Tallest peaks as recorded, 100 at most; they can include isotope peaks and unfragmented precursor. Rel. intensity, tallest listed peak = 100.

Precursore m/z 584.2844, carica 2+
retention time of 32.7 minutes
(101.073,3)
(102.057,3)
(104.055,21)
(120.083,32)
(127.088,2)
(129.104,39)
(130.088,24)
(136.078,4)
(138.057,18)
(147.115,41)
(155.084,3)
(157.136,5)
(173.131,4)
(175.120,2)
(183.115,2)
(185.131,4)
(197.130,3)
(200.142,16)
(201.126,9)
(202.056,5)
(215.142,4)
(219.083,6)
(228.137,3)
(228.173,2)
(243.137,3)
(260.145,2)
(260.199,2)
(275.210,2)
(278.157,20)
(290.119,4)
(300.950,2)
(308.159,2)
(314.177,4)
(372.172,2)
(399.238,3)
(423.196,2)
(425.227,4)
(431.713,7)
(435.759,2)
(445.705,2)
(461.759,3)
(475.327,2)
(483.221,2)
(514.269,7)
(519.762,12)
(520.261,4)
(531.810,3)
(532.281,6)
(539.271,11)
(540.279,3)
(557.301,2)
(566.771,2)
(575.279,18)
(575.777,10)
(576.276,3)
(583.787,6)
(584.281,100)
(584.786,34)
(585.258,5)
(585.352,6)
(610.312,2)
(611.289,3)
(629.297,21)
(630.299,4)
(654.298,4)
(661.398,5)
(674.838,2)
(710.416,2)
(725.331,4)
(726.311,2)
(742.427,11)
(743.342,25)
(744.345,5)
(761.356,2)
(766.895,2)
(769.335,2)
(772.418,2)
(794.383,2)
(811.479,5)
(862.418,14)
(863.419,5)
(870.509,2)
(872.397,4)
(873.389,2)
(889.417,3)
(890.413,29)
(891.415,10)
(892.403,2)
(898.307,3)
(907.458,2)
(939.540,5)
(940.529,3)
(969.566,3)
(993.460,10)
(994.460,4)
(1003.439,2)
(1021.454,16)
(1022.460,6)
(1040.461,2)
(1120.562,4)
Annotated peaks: 147.115 y(1), 278.157 y(2), 425.227 y(3), 539.271 y(4), 654.298 y(5), 769.335 y(6), 519.762 y(8) 2+, 243.137 b(2), 399.238 b(3), 514.269 b(4), 629.297 b(5), 743.342 b(6), 372.172 b(6) 2+, 890.413 b(7), 445.705 b(7) 2+, 1021.454 b(8), 129.104 y(1)-H2O, 130.088 y(1)-NH3, 260.145 y(2)-H2O, 611.289 b(5)-H2O, 725.331 b(6)-H2O, 726.311 b(6)-NH3, 872.397 b(7)-H2O, 873.389 b(7)-NH3, 1003.439 b(8)-H2O, 102.057 a(1), 215.142 a(2), 862.418 a(7), 993.460 a(8), 575.279 parent-H2O 2+, 584.281 parent 2+, 104.055 imm. M, 120.083 imm. F, 520.261 y(8) 2+ iso1, 540.279 y(4) iso1, 575.777 parent-H2O 2+ iso1, 576.276 parent-H2O 2+ iso2, 584.786 parent 2+ iso1, 630.299 b(5) iso1, 744.345 b(6) iso1, 863.419 a(7) iso1, 891.415 b(7) iso1, 994.460 a(8) iso1, 1022.460 b(8) iso1
Interpretation: ELRDN(+0.98)NFMK, probability 0.99
Modified residues: deamidation on N5 | Calculated mass: 1166.5390 Da | Mass error: +13.0 ppm | Share of listed intensity explained: 72% | Backbone bonds with an ion: 8 of 8 | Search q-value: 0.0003 | Organism: Carnobacterium divergens | Observed mass: 1166.554 Da

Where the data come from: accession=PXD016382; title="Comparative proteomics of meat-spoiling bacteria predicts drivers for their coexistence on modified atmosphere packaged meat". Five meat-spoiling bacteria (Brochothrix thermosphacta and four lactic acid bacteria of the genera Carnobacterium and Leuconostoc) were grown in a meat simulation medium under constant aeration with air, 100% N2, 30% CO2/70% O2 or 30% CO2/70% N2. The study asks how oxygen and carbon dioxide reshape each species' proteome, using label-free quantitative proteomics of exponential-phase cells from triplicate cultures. Experimental condition: material: bacterial cells; medium: meat simulation medium; time: exponential growth phase. Proteins were digested with trypsin. Tandem mass spectra were obtained on Q Exactive HF-X by means of HCD fragmentation.